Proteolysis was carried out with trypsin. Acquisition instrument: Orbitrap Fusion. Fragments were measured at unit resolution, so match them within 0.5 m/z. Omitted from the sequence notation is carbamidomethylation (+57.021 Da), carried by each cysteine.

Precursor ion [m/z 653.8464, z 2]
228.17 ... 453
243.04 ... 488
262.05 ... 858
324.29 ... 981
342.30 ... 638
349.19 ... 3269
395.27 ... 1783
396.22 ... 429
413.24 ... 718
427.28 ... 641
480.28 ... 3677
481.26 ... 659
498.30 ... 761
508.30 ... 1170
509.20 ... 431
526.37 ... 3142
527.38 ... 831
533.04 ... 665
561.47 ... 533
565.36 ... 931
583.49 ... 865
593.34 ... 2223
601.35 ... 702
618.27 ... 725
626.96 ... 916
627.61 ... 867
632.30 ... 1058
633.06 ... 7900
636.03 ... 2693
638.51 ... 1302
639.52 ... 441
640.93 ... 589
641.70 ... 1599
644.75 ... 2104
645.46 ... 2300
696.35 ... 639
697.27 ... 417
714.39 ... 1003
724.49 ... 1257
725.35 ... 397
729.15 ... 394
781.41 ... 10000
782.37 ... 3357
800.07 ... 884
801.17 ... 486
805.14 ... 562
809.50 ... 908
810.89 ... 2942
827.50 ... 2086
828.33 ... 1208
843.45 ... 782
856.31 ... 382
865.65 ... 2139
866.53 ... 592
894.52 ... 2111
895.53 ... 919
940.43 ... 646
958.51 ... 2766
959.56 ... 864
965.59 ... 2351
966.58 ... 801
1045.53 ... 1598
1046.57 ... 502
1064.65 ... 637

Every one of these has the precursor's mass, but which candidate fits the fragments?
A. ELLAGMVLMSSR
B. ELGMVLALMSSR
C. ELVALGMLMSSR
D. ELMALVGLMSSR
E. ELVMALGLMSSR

C - ELVALGMLMSSR.

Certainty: very high
Fragment ions: 243.04 is b2 | 262.05 is y2 | 324.29 is b3-H2O | 342.30 is b3 | 349.19 is y3 | 395.27 is b4-H2O | 413.24 is b4 | 480.28 is y4 | 481.26 is y4 13C | 498.30 is a5 | 508.30 is b5-H2O | 509.20 is b5-H2O 13C | 526.37 is b5 | 527.38 is b5 13C | 533.04 is y10^2 | 565.36 is b6-H2O | 583.49 is b6 | 593.34 is y5 | 644.75 is parent-H2O^2 | 696.35 is b7-H2O | 714.39 is b7 | 724.49 is y6 | 725.35 is y6 13C | 781.41 is y7 | 782.37 is y7 13C | 809.50 is b8-H2O | 827.50 is b8 | 828.33 is b8 13C | 894.52 is y8 | 895.53 is y8 13C | 958.51 is b9 | 959.56 is b9 13C | 965.59 is y9 | 966.58 is y9 13C | 1045.53 is b10 | 1064.65 is y10